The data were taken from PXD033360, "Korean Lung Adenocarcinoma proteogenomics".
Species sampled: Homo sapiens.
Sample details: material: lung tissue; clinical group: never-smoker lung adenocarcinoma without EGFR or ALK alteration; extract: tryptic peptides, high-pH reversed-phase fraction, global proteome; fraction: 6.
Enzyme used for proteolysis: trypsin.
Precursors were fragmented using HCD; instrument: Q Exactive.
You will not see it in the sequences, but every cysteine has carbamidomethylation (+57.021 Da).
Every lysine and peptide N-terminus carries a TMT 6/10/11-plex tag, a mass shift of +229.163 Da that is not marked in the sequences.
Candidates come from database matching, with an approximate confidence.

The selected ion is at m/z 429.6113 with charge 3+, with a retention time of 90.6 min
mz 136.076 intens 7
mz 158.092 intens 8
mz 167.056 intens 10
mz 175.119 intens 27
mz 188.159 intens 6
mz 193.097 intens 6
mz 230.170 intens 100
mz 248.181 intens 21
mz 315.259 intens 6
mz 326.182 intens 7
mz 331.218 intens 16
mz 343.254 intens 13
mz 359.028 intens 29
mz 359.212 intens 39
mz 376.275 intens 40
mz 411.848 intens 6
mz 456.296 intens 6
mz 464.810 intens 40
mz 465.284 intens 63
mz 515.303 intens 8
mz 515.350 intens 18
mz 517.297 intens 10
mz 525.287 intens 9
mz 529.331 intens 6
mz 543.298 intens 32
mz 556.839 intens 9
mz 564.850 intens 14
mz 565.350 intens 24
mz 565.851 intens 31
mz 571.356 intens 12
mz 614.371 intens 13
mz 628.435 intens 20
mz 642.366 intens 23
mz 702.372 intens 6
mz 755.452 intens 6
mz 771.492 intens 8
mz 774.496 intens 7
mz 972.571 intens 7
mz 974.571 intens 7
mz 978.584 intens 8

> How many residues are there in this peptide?
The peptide is 7 residues long.

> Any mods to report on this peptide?
No, none to report.

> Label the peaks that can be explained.
y1 at 376.275 | y6²⁺ at 464.810 | b1 at 359.212 | b3 at 543.298 | b4 at 642.366 | b5 at 755.452 | y2-NH3 at 515.350 | y3-NH3 at 628.435 | y6-NH3²⁺ at 456.296 | b3-H2O at 525.287 | a1 at 331.218 | a3 at 515.303 | a4 at 614.371 | cleaved tag at 230.170

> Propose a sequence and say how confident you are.
EPSVLRK
Estimated confidence: 99%

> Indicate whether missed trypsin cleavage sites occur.
Missed after R6; count 1.